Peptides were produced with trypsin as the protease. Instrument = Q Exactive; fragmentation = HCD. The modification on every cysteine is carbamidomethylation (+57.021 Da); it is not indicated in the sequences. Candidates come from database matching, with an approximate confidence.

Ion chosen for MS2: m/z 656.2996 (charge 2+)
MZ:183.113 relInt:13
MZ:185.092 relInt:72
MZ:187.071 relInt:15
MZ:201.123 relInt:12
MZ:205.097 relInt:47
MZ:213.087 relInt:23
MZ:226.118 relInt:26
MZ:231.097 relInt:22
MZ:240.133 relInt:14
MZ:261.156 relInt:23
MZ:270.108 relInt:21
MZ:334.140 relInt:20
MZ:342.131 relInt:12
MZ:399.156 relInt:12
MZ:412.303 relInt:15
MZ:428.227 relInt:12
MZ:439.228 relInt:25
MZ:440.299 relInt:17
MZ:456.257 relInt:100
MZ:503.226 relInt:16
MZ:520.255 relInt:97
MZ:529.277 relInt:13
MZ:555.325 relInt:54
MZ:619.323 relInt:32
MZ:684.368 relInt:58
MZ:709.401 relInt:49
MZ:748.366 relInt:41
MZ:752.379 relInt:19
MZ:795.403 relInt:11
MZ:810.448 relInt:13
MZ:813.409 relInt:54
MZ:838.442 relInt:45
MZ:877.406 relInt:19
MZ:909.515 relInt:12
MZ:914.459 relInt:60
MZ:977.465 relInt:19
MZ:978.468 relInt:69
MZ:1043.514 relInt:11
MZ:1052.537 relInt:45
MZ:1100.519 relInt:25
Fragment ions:
y4: 520.26
y5 +V: 619.32
y6 +E: 748.37
y7 +E: 877.41
b2 +FG: 205.10
b3 +E: 334.14
y4-CH4SO: 456.26
y4-NH3: 503.23
y5-CH4SO: 555.33
y6-CH4SO: 684.37
y7-CH4SO: 813.41
y8-CH4SO: 914.46
y10-CH4SO: 1100.52
First choice: FGETEEVPM(ox)TR
Estimated confidence: 99%
Runners-up: n/a
Elemental formula: C55H86N14O21S | Error: +2.6 ppm | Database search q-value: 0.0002 | Observed mass: 1310.585 Da | Residues whose order the peaks leave open: F1-G2, P8-R11